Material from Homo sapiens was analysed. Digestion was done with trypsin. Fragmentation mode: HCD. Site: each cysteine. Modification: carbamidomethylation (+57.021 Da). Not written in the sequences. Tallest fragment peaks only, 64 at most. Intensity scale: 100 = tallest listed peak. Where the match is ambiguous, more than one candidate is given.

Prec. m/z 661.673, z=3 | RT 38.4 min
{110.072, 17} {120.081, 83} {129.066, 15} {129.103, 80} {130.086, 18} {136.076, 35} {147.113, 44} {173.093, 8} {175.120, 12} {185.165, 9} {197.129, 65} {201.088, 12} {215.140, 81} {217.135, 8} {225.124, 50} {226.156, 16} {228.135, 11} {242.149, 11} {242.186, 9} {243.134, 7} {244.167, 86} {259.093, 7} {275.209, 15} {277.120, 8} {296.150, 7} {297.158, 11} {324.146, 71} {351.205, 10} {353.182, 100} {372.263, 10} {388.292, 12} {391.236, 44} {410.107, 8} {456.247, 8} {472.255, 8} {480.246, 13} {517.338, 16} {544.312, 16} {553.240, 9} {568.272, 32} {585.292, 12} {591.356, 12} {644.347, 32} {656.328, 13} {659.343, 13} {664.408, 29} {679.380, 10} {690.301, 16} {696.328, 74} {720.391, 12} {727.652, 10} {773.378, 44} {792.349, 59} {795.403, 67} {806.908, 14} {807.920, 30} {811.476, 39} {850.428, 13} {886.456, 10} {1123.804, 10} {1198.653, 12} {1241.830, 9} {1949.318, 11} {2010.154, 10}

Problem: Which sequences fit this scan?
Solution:
* ELQYNHTGTQFFEIKK (0.99)

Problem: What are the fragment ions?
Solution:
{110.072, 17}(imm H) {120.081, 83}(imm F) {129.066, 15}(unknown) {129.103, 80}(y1-H2O) {130.086, 18}(y1-NH3) {136.076, 35}(imm Y) {147.113, 44}(y1) {173.093, 8}(unknown) {175.120, 12}(unknown) {185.165, 9}(unknown) {197.129, 65}(unknown) {201.088, 12}(unknown) {215.140, 81}(a2) {217.135, 8}(unknown) {225.124, 50}(b2-H2O) {226.156, 16}(unknown) {228.135, 11}(unknown) {242.149, 11}(unknown) {242.186, 9}(unknown) {243.134, 7}(b2) {244.167, 86}(unknown) {259.093, 7}(unknown) {275.209, 15}(y2) {277.120, 8}(unknown) {296.150, 7}(unknown) {297.158, 11}(unknown) {324.146, 71}(unknown) {351.205, 10}(unknown) {353.182, 100}(b3-H2O) {372.263, 10}(unknown) {388.292, 12}(y3) {391.236, 44}(unknown) {410.107, 8}(unknown) {456.247, 8}(unknown) {472.255, 8}(unknown) {480.246, 13}(unknown) {517.338, 16}(y4) {544.312, 16}(unknown) {553.240, 9}(unknown) {568.272, 32}(unknown) {585.292, 12}(unknown) {591.356, 12}(unknown) {644.347, 32}(unknown) {656.328, 13}(unknown) {659.343, 13}(y11-H2O++) {664.408, 29}(y5) {679.380, 10}(unknown) {690.301, 16}(unknown) {696.328, 74}(unknown) {720.391, 12}(unknown) {727.652, 10}(unknown) {773.378, 44}(unknown) {792.349, 59}(unknown) {795.403, 67}(unknown) {806.908, 14}(y13++) {807.920, 30}(unknown) {811.476, 39}(y6) {850.428, 13}(unknown) {886.456, 10}(unknown) {1123.804, 10}(unknown) {1198.653, 12}(y10) {1241.830, 9}(unknown) {1949.318, 11}(unknown) {2010.154, 10}(unknown)

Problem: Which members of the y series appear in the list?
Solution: y1, y2, y3, y4, y5, y6, y10 and y13.

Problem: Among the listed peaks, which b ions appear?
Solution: b2.

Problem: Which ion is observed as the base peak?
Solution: Ion b3-H2O is the peak at m/z 353.182: the first 3 residues (ELQ), charge 1+ after loss of water.

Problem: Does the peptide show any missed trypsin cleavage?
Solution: 1 skipped, after K15.